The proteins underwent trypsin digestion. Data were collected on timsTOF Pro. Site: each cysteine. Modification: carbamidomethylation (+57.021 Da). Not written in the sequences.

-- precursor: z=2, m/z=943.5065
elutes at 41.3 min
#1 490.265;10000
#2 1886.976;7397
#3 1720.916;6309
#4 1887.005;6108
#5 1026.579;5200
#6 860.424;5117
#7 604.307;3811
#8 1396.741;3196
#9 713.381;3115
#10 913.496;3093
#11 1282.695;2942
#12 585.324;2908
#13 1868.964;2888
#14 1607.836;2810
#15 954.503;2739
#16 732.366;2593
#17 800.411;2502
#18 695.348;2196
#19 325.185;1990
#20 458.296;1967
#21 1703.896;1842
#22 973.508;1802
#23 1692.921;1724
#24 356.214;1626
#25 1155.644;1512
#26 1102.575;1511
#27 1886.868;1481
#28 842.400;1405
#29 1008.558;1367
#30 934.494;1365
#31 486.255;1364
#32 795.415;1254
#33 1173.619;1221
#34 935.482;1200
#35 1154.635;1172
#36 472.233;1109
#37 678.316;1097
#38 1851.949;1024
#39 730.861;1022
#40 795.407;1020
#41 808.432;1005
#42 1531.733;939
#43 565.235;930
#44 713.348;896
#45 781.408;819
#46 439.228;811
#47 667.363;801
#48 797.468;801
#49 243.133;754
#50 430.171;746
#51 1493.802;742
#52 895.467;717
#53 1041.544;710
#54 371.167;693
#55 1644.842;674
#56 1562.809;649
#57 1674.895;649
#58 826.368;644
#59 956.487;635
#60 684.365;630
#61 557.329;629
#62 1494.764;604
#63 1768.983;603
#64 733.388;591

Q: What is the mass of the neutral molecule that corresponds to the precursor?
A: Evaluating 2 × (m/z − 1.00728) gives 1884.998 Da.

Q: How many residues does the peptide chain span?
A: A total of 16 residues.

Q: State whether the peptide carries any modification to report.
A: Modifications to report: none.

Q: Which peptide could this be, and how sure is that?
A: LDKEVQSLIQQNPNLF - 99%

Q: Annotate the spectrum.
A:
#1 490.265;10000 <y4>
#2 1886.976;7397 <none>
#3 1720.916;6309 <b15>
#4 1887.005;6108 <none>
#5 1026.579;5200 <b9>
#6 860.424;5117 <y7>
#7 604.307;3811 <y5>
#8 1396.741;3196 <b12>
#9 713.381;3115 <b6>
#10 913.496;3093 <b8>
#11 1282.695;2942 <b11>
#12 585.324;2908 <b5>
#13 1868.964;2888 <none>
#14 1607.836;2810 <b14>
#15 954.503;2739 <none>
#16 732.366;2593 <y6>
#17 800.411;2502 <b7>
#18 695.348;2196 <none>
#19 325.185;1990 <int. PNL>
#20 458.296;1967 <none>
#21 1703.896;1842 <b15-17>
#22 973.508;1802 <y8>
#23 1692.921;1724 <a15>
#24 356.214;1626 <none>
#25 1155.644;1512 <b10 M+1>
#26 1102.575;1511 <none>
#27 1886.868;1481 <none>
#28 842.400;1405 <none>
#29 1008.558;1367 <none>
#30 934.494;1365 <prec-18^2>
#31 486.255;1364 <b4>
#32 795.415;1254 <b14-18^2>
#33 1173.619;1221 <y10>
#34 935.482;1200 <none>
#35 1154.635;1172 <b10>
#36 472.233;1109 <none>
#37 678.316;1097 <none>
#38 1851.949;1024 <none>
#39 730.861;1022 <none>
#40 795.407;1020 <none>
#41 808.432;1005 <none>
#42 1531.733;939 <none>
#43 565.235;930 <none>
#44 713.348;896 <none>
#45 781.408;819 <none>
#46 439.228;811 <int. NPNL>
#47 667.363;801 <none>
#48 797.468;801 <none>
#49 243.133;754 <none>
#50 430.171;746 <none>
#51 1493.802;742 <b13>
#52 895.467;717 <none>
#53 1041.544;710 <none>
#54 371.167;693 <int. QQN>
#55 1644.842;674 <none>
#56 1562.809;649 <none>
#57 1674.895;649 <none>
#58 826.368;644 <none>
#59 956.487;635 <y8-17>
#60 684.365;630 <none>
#61 557.329;629 <a5>
#62 1494.764;604 <none>
#63 1768.983;603 <none>
#64 733.388;591 <none>

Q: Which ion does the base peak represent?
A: The peak at m/z 490.265 comes from y4, that is, the last 4 residues (PNLF), charge 1+.

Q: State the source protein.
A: YnbE-like lipoprotein (CCNA_03666, A0A0H3CDP7), residues 46 to 61.

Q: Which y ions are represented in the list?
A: y4, y5, y6, y7, y8 and y10.